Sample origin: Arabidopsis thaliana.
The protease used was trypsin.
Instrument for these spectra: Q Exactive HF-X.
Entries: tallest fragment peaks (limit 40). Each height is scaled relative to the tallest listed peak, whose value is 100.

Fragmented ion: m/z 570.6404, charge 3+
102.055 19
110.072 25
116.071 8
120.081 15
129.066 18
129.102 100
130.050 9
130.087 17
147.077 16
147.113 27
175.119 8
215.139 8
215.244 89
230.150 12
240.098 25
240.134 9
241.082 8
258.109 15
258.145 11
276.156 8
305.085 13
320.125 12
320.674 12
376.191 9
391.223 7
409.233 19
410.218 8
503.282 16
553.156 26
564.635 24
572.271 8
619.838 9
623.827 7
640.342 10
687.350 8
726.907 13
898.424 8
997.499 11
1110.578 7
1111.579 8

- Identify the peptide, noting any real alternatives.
  EQLTKLVEEHGAVEK [0.99]

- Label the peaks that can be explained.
  y1 147.113 | y2 276.156 | y5 503.282 | y6 640.342 | y6²⁺ 320.674 | y8 898.424 | y9 997.499 | y10 1110.578 | y11²⁺ 619.838 | y13²⁺ 726.907 | b2 258.109 | y1-H2O 129.102 | y1-NH3 130.087 | y2-H2O 258.145 | y7-H2O²⁺ 376.191 | b2-H2O 240.098 | b2-NH3 241.082 | b11-H2O²⁺ 623.827 | a1 102.055 | prec-H2O³⁺ 564.635 | GA internal 129.066 | LT internal 215.139 | TK internal 230.150 | imm(H) 110.072 | y10 isotope 1111.579